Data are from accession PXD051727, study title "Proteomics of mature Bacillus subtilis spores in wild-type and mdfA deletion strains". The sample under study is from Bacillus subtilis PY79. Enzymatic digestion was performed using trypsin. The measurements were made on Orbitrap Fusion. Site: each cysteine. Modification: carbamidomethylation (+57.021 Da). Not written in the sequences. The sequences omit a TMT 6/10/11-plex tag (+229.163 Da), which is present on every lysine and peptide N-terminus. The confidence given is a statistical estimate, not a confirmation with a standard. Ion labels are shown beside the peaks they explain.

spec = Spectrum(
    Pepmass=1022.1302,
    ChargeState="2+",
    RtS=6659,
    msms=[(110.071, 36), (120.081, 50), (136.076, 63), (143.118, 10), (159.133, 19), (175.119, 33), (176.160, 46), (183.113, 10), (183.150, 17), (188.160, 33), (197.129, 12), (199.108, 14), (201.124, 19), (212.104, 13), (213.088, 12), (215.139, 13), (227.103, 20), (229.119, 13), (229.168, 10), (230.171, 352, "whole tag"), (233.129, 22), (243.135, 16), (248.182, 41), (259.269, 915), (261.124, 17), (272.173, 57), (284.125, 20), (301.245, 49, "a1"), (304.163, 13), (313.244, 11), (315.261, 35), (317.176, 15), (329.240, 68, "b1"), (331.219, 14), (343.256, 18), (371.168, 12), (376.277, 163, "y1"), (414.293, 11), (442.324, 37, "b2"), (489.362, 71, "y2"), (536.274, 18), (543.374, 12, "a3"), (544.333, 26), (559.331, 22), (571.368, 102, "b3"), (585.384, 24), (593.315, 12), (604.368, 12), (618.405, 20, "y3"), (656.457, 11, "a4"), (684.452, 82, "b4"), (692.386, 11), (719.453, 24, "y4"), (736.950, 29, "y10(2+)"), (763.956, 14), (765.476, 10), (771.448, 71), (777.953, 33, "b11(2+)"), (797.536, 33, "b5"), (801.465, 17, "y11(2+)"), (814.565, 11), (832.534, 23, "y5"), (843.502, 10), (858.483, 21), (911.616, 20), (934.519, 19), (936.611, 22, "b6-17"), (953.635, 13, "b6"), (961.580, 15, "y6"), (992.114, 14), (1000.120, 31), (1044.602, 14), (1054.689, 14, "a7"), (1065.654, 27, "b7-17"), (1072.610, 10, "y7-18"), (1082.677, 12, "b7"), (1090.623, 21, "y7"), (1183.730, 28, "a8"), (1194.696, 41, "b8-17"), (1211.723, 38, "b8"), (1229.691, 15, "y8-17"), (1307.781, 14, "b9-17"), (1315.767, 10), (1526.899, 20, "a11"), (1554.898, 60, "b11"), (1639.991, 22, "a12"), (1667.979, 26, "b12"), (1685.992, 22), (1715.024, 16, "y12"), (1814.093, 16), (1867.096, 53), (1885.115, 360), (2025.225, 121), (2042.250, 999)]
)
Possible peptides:
  VLEIIREELTEIK - 99%
Modifications: only the fixed ones
Monoisotopic mass: 2042.2393 Da
Intensity explained: 30%
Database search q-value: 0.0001